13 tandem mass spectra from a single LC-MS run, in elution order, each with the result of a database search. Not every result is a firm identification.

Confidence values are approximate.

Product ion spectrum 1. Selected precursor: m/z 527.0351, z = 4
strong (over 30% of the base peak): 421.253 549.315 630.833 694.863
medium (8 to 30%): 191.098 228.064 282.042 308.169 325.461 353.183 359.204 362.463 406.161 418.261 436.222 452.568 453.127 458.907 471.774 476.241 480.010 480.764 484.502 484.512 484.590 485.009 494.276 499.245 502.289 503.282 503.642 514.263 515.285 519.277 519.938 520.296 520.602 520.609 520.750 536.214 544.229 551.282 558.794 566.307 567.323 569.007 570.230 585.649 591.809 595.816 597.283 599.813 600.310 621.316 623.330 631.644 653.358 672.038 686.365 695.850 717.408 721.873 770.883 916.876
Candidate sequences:
1. AVHIQPAQEQARKEAEKTA - probable, 90%
Matched peaks: 519.277: y5, 502.289: y9++, 566.307: y10++, 630.833: y11++, 694.863: y12++, 308.169: b3, 421.253: b4, 549.315: b5, 717.408: b7, 359.204: b7++, 721.873: y13-NH3++

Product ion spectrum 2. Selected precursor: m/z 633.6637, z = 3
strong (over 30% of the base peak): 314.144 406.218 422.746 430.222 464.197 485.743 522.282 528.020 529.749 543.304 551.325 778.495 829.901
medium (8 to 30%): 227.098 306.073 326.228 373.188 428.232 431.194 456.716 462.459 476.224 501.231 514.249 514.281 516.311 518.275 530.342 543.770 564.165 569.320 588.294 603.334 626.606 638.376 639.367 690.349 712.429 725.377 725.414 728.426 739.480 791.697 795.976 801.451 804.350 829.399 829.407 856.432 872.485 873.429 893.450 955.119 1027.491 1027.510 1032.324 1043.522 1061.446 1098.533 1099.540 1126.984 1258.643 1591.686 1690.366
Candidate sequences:
1. LKMRGSQAGGGMSSFKTR - probable, 90%
Matched peaks: 551.325: y4, 856.432: y7, 485.743: y9++, 1027.491: y10, 514.249: y10++, 1098.533: y11, 829.399: y16++, 893.450: y17++, 801.451: b7, 872.485: b8, 1043.522: b11, 522.282: b11++, 569.320: b5-NH3, 428.232: b8-NH3++, 314.144: internal QAGG, 829.901: y16++ isotope, 1099.540: y11 isotope

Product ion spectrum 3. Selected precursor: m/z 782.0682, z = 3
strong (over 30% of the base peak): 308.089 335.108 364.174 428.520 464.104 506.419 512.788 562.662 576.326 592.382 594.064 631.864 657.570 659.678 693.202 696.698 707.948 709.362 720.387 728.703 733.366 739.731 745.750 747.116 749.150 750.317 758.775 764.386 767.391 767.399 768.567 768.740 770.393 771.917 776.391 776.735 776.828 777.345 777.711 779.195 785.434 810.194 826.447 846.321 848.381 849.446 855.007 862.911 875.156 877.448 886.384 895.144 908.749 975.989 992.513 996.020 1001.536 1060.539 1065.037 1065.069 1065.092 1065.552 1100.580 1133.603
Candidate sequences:
1. SQSSQLKSYGQQKSLKGFSQQ - possible, 60%
2. something else - possible, 40%
Matched peaks: 1065.037: y19++, 877.448: y8-NH3, 1133.603: y10-NH3, 776.391: precursor-NH3+++

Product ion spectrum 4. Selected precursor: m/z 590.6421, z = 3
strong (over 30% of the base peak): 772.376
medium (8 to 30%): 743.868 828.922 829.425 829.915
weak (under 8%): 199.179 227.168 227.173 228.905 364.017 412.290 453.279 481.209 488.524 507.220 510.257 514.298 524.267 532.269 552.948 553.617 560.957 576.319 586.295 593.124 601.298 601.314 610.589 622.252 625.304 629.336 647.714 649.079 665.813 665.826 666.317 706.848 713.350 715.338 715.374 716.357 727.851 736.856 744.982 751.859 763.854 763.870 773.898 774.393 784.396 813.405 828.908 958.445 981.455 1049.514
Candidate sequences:
1. IIGGVESRPHSRPYMA - probable, 90%
Matched peaks: 481.209: y4, 958.445: y8, 601.298: y10++, 665.826: y11++, 743.868: y13++, 772.376: y14++, 828.922: y15++, 552.948: y15+++, 227.173: b2, 706.848: y12-NH3++, 763.854: y14-NH3++, 199.179: a2, 829.425: y15++ isotope

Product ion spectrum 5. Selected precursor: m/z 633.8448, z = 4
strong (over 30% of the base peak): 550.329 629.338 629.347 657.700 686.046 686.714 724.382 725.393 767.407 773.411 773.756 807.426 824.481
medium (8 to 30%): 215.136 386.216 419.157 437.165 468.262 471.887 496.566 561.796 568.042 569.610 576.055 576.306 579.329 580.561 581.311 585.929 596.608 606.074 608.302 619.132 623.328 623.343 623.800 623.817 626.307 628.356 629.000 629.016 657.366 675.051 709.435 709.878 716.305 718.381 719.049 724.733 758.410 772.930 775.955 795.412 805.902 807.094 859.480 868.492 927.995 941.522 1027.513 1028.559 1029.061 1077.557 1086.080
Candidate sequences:
1. LTFDSSFSPNTGKKNAKIKTGYK - probable, 90%
Matched peaks: 709.435: y6, 775.955: y14++, 824.481: y15++, 941.522: y17++, 1028.559: y19++, 686.046: y19+++, 1086.080: y20++, 724.382: y20+++, 773.411: y21+++, 807.094: y22+++, 215.136: b2, 859.480: y16-NH3++, 1077.557: y20-NH3++, 629.338: precursor-H2O++++, 437.165: internal FDSS, 807.426: y22+++ isotope, 1029.061: y19++ isotope

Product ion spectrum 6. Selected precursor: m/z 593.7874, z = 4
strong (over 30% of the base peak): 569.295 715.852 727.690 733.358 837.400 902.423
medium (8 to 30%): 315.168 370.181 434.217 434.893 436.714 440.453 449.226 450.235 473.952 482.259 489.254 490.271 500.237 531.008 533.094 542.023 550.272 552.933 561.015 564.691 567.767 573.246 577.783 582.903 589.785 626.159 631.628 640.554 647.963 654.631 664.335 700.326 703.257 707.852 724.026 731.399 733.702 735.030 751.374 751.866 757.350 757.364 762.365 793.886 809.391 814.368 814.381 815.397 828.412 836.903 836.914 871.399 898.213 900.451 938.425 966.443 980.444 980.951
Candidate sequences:
1. SSGGHFGLKMRGSQAGGGMSSFKT - probable, 90%
Matched peaks: 482.259: y4, 569.295: y5, 700.326: y6, 757.350: y7, 814.381: y8, 871.399: y9, 815.397: y16++, 900.451: y18++, 733.358: y22+++, 550.272: y22++++, 762.365: y23+++, 573.246: b6, 715.852: b14++, 751.374: b15++, 836.903: b18++, 902.423: b19++, 370.181: y7-H2O++, 980.444: b21-H2O++, 980.951: b21-NH3++, 450.235: internal SSFK, 837.400: b18++ isotope

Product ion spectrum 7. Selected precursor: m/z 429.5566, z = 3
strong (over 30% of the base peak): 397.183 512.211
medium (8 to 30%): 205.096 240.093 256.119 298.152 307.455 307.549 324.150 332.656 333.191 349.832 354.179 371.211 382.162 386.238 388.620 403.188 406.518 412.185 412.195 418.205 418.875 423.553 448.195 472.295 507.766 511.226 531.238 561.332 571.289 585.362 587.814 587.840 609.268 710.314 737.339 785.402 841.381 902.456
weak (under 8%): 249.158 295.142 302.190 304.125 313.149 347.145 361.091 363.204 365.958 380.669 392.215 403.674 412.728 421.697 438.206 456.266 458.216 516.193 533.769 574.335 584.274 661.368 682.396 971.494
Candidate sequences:
1. QERDPTNIKW - probable, 90%
Matched peaks: 205.096: y1, 333.191: y2, 661.368: y5, 841.381: b7, 571.289: y9-NH3++, 397.183: b3-NH3, 511.226: b4-H2O, 512.211: b4-NH3, 256.119: b4-H2O++, 609.268: b5-NH3, 710.314: b6-NH3, 412.185: b7-H2O++, 423.553: precursor-H2O+++, 295.142: internal PTN-H2O, 313.149: internal PTN

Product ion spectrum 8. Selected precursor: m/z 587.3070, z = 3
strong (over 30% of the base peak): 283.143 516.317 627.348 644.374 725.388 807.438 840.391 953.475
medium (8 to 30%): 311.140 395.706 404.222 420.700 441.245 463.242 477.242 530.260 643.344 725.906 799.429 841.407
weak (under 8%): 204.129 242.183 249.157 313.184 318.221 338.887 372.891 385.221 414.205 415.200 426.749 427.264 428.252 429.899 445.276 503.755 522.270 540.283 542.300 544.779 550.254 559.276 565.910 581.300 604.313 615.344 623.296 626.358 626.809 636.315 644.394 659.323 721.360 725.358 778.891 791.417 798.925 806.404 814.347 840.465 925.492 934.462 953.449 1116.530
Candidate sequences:
1. YFTKGGADLYQAQLKG - confident, 99%
Matched peaks: 445.276: y4, 516.317: y5, 644.374: y6, 807.438: y7, 404.222: y7++, 725.388: y14++, 798.925: y15++, 311.140: b2, 540.283: b4, 725.358: b7, 840.391: b8, 420.700: b8++, 953.475: b9, 477.242: b9++, 1116.530: b10, 778.891: b14++, 427.264: y4-H2O, 428.252: y4-NH3, 627.348: y6-NH3, 395.706: y7-NH3++, 522.270: b4-H2O, 636.315: b6-H2O, 550.254: b10-NH3++, 283.143: a2, 581.300: precursor-H2O+++, 441.245: internal QAQL

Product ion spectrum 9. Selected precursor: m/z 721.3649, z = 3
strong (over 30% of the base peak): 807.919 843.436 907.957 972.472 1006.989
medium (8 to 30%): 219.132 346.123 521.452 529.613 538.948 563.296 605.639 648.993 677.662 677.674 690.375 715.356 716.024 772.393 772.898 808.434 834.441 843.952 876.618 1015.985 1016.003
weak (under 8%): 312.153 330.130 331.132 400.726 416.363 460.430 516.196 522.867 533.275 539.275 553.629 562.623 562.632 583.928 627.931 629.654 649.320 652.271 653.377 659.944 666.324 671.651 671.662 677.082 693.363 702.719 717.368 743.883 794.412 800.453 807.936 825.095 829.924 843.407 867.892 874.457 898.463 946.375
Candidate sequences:
1. [Gln->pyro-Glu]-QKGRLSFGIKGGSDEAAEESL - probable, 90%
Matched peaks: 219.132: y2, 653.377: b6, 800.453: b7, 400.726: b7++, 772.393: b15++, 807.919: b16++, 843.436: b17++, 907.957: b18++, 972.472: b19++, 1015.985: b20++, 834.441: b17-H2O++, 1006.989: b20-H2O++, 715.356: precursor-H2O+++, 330.130: internal AEE, 346.123: internal EES, 772.898: b15++ isotope

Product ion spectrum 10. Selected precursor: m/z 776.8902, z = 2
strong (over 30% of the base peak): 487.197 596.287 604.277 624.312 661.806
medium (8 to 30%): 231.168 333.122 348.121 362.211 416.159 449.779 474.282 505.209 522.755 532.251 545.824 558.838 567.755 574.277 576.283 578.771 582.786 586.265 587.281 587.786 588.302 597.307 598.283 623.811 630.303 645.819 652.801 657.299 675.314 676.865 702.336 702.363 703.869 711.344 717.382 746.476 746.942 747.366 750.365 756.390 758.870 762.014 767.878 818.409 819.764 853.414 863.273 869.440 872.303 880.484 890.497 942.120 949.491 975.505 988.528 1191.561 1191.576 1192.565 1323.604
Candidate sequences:
1. MGSGTAVAKTASEMVL - confident, 99%
Matched peaks: 231.168: y2, 362.211: y3, 750.365: y7, 949.491: y9, 333.122: b4, 505.209: b6, 604.277: b7, 675.314: b8, 975.505: b11, 1191.561: b13, 596.287: b13++, 661.806: b14++, 711.344: b15++, 702.363: y15-H2O++, 416.159: b5-H2O, 487.197: b6-H2O, 586.265: b7-H2O, 657.299: b8-H2O, 522.755: b12-H2O++, 587.281: b13-H2O++, 587.786: b13-NH3++, 652.801: b14-H2O++, 702.336: b15-H2O++, 576.283: a7, 767.878: precursor-H2O++, 348.121: internal SEM, 1192.565: b13 isotope

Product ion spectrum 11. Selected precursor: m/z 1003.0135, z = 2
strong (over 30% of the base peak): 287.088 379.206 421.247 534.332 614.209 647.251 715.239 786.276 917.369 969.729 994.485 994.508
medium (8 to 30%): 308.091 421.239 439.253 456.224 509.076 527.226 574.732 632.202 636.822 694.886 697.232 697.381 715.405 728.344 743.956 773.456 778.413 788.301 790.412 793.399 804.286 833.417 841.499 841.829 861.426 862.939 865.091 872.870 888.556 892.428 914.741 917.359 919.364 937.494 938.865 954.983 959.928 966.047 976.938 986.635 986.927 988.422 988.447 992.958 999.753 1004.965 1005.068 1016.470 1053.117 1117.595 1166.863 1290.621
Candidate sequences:
1. EPLVLYNQNLSNRPSFN - possible, 60%
2. something else - possible, 40%
Matched peaks: 1290.621: y11, 833.417: y14++, 439.253: b4, 715.405: b6, 421.247: b4-H2O, 534.332: b5-H2O, 697.381: b6-H2O, 994.508: precursor-NH3++

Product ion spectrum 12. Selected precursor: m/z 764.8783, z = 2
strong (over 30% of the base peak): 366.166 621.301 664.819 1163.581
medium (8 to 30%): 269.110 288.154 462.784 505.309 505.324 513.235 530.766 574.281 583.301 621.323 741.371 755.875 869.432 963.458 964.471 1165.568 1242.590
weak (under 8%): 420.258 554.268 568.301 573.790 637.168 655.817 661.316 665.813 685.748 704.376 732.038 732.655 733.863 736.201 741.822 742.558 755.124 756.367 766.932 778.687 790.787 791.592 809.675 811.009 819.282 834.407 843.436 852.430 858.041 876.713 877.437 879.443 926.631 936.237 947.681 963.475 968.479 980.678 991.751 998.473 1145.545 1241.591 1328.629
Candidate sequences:
1. SLSPFEQRAFPSY - confident, 99%
Matched peaks: 269.110: y2, 366.166: y3, 513.235: y4, 1241.591: y10, 621.301: y10++, 1328.629: y11, 664.819: y11++, 288.154: b3, 661.316: b6, 1163.581: b10, 655.817: y11-H2O++, 573.790: b10-NH3++, 665.813: b12-NH3++, 755.875: precursor-H2O++, 756.367: precursor-NH3++

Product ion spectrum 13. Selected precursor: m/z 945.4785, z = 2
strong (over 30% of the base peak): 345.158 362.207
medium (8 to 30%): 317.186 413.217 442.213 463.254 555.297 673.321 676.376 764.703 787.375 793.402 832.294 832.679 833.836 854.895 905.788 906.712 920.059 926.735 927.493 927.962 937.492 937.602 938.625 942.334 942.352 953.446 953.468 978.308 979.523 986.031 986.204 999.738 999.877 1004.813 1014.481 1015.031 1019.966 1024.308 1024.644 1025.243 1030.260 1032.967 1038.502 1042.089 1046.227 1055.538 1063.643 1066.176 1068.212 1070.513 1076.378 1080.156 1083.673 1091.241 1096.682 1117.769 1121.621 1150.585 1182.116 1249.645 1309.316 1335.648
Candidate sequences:
1. NMVPIPWVSGTSASTPVF - probable, 90%
Matched peaks: 362.207: y3, 463.254: y4, 953.468: y10, 1335.648: y13, 345.158: b3, 442.213: b4, 555.297: b5, 937.492: b8

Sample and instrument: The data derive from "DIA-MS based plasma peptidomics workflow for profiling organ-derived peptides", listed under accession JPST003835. Origin (species): Mus musculus. Recorded for this sample: material: muscle; extract: endogenous peptide extract. The peptides went into the measurement without being digested by a protease. The mass spectrometer was timsTOF HT.